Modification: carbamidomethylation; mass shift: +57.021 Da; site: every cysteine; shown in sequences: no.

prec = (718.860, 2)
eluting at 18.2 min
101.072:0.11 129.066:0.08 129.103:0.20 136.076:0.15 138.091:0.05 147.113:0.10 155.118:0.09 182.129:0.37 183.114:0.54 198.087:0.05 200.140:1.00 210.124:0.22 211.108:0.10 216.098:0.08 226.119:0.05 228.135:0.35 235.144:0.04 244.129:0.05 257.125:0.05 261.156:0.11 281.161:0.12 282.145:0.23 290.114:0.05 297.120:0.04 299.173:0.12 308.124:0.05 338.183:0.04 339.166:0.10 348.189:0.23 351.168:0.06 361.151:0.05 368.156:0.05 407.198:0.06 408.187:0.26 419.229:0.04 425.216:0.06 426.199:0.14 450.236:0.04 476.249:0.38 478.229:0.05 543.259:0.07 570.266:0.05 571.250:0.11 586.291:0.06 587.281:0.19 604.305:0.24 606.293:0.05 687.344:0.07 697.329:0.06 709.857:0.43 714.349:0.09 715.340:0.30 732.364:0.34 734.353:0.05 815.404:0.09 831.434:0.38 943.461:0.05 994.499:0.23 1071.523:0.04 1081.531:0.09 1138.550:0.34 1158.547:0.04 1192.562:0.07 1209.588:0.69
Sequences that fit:
1. QVAGSYVQQGASNK (0.99)
Share of listed intensity explained: 80%
Observed mass: 1435.705 Da
Order taken from the database: Q1-V2
Fragment assignments: 101.072 -> a1, 129.066 -> AG internal, 129.103 -> y1-H2O, 136.076 -> imm Y, 147.113 -> y1, 198.087 -> AGS-H2O internal, 200.140 -> a2, 210.124 -> b2-H2O, 211.108 -> b2-NH3, 216.098 -> AGS internal, 228.135 -> b2, 244.129 -> y2-NH3, 257.125 -> QQ internal, 261.156 -> y2, 281.161 -> b3-H2O, 282.145 -> b3-NH3, 290.114 -> GSY-H2O internal, 299.173 -> b3, 308.124 -> GSY internal, 338.183 -> b4-H2O, 339.166 -> b4-NH3, 348.189 -> y3, 419.229 -> y4, 425.216 -> b5-H2O, 426.199 -> b5-NH3, 476.249 -> y5, 478.229 -> SYVQ internal, 586.291 -> y6-H2O, 587.281 -> y6-NH3, 604.305 -> y6, 606.293 -> b6, 687.344 -> b7-H2O, 709.857 -> p-H2O²⁺, 714.349 -> y7-H2O, 715.340 -> y7-NH3, 732.364 -> y7, 815.404 -> b8-H2O, 831.434 -> y8, 943.461 -> b9-H2O, 994.499 -> y9, 1071.523 -> b11-H2O, 1081.531 -> y10, 1138.550 -> y11, 1158.547 -> b12-H2O, 1192.562 -> y12-NH3, 1209.588 -> y12

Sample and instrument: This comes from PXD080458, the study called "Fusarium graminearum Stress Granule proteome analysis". Organism(s): Fusarium graminearum. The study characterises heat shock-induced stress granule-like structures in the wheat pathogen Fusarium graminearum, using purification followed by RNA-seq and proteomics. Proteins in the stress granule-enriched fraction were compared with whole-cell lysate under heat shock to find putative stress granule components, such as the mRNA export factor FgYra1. Recorded for this sample: extract: stress granule-enriched fraction. Protein cleavage by trypsin. Which instrument? Q Exactive.